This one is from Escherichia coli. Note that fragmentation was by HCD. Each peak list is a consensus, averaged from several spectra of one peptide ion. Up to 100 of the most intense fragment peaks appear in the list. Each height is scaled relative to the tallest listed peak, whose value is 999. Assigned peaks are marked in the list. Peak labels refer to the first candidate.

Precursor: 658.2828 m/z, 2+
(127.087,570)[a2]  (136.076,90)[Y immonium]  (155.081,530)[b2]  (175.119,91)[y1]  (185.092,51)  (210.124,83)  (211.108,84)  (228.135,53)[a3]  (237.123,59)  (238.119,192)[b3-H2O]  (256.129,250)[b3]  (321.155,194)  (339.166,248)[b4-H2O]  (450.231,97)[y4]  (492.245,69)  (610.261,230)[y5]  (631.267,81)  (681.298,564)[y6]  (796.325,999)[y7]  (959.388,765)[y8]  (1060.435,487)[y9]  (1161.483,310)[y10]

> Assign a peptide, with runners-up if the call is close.
- GPTTYN[Deamidated]AC[Carbamidomethyl]SSTR (prob. 0.99)

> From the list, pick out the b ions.
b2 and b3.